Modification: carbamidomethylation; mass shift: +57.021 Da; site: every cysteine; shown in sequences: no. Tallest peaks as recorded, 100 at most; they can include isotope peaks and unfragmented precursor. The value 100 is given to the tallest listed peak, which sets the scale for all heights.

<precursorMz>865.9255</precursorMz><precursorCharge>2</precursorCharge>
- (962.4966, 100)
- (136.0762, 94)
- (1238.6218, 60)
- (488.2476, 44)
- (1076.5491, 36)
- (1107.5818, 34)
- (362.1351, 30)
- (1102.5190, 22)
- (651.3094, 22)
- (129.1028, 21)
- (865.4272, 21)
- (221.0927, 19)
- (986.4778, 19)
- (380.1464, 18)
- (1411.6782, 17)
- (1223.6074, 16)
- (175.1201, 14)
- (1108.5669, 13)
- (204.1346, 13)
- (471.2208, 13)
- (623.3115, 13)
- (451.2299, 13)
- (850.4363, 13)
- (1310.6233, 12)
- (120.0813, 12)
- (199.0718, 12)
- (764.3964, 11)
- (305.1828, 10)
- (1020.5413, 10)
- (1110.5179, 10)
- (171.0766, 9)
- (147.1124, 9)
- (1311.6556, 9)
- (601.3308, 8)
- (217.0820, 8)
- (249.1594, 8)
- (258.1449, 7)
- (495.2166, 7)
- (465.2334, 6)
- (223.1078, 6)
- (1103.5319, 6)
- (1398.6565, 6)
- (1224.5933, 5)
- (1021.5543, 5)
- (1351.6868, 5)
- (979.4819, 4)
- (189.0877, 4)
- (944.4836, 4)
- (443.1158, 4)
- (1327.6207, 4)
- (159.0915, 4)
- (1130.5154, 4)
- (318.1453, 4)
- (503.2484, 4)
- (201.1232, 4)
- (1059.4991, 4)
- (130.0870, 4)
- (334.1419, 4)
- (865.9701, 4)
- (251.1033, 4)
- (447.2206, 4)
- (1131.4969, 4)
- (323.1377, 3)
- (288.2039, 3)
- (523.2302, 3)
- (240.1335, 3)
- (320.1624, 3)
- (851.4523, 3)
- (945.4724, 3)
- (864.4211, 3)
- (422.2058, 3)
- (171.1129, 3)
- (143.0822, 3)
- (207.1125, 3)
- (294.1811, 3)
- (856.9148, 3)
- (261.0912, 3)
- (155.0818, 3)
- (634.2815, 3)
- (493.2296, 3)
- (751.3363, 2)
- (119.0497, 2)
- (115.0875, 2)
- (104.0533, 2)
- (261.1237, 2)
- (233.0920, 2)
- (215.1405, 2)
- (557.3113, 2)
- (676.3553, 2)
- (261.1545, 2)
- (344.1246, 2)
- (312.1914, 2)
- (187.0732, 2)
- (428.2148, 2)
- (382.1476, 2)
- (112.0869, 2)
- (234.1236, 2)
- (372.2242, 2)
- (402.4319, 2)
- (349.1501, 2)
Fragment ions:
* 175.1201 = y1+ +R
* 488.2476 = y4+ +PSE
* 651.3094 = y5+ +Y
* 764.3964 = y6+ +L
* 962.4966 = y8+ +PT
* 1076.5491 = y9+ +N
* 1223.6074 = y10+ +F
* 1310.6233 = y11+ +S
* 1411.6782 = y12+ +T
* 221.0927 = b2+ +YG
* 320.1624 = b3+ +V
* 471.2208 = y4-NH3+
* 634.2815 = y5-NH3+
* 944.4836 = y8-H2O+
* 945.4724 = y8-NH3+
* 1059.4991 = y9-NH3+
* 751.3363 = b7-H2O+
* 856.9148 = p-H2O++
* 171.0766 = internal TS-H2O
* 189.0877 = internal TS
* 199.0718 = internal SE-H2O
* 201.1232 = internal VT
* 215.1405 = internal TL
* 217.0820 = internal SE
* 240.1335 = internal GVT-H2O
* 258.1449 = internal GVT
* 261.1237 = internal YP
* 294.1811 = internal PTL-H2O
* 312.1914 = internal PTL
* 349.1501 = internal SFN
* 112.0869 = immonium R-NH3
* 120.0813 = immonium F
* 136.0762 = immonium Y
Likeliest peptide: YGVTSFNPTLYPSER (0.99)
Modified residues: none; Elemental formula: C79H115N19O25; Monoisotopic mass: 1729.8312 Da; Intensity explained: 49%; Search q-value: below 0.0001; Protein match: N-acetylglucosamine-6-phosphate deacetylase (nagA, A0A0B7H168); Location: 94-108; Neutral mass: 1729.836 Da

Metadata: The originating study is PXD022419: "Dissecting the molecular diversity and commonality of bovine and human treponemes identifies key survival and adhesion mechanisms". Enzyme: trypsin. Instrument for these spectra: Q Exactive.